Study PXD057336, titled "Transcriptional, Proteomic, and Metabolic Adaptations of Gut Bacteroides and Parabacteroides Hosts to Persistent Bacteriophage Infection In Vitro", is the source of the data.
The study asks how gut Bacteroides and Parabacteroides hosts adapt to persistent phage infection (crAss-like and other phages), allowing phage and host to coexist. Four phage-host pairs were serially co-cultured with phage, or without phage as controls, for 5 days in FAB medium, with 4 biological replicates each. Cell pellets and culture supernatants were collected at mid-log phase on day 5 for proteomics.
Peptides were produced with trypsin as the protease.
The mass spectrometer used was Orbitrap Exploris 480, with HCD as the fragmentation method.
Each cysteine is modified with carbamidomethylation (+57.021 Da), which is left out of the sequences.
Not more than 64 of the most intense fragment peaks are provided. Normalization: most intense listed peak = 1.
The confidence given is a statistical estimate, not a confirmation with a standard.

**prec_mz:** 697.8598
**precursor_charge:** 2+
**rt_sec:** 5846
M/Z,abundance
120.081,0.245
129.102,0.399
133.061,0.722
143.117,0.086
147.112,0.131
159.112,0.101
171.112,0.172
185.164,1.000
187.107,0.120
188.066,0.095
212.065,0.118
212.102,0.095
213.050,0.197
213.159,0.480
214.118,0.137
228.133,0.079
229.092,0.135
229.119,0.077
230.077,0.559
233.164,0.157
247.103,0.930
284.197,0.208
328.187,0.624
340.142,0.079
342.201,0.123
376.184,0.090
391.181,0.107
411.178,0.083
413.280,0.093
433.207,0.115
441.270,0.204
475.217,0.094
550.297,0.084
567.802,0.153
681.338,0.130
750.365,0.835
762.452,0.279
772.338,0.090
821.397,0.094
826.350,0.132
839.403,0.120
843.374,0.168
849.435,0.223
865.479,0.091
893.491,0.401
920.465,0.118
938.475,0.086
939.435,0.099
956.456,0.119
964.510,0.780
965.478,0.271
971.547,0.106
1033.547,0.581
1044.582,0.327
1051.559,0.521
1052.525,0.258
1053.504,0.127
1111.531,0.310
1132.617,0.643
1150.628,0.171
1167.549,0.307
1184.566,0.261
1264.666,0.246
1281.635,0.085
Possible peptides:
* LGLFDVPYVDEK [good]
Molecular formula: C66H99N13O20; Monoisotopic mass: 1393.7129 Da; Mass error: -5.6 ppm; Matched intensity: 17%; From protein: beta-glucosidase (bglX_4, A0A6N2WM23); Residues: 351-362; Protein's organism: Bacteroides intestinalis
Explained peaks: {"120.081": "imm(F)", "129.102": "y1-H2O", "143.117": "a2", "147.112": "y1", "171.112": "b2", "284.197": "b3", "391.181": "y3", "750.365": "y6", "849.435": "y7", "1111.531": "y9", "1281.635": "y11"}